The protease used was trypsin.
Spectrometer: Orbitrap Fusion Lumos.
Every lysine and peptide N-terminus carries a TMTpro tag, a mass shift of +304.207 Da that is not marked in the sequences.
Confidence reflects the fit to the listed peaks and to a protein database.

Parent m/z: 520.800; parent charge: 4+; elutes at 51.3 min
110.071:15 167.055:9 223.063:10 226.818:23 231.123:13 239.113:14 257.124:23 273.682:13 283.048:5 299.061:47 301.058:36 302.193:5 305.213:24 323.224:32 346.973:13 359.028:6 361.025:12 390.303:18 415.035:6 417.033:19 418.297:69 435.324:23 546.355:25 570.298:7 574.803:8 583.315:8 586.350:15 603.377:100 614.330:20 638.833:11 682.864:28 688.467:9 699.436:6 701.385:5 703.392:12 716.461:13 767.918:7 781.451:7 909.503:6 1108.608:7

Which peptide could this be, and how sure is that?
LQGIAQQNSFKHT
Match confidence: firm
Other candidates: none

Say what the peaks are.
110.071 -> immonium H | 239.113 -> y(2)-H2O | 257.124 -> y(2) | 305.213 -> intact tag | 390.303 -> a(1) | 418.297 -> b(1) | 546.355 -> b(2) | 574.803 -> y(7)-NH3^2+ | 583.315 -> y(7)^2+ | 586.350 -> b(3)-NH3 | 603.377 -> b(3) | 638.833 -> y(8)-NH3^2+ | 682.864 -> y(9)^2+ | 688.467 -> a(4) | 699.436 -> b(4)-NH3 | 716.461 -> b(4) | 767.918 -> y(11)^2+ | 781.451 -> NSFK internal

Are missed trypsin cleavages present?
No cut occurred after K11, so the count is 1.

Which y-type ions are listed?
y2, y7, y9 and y11.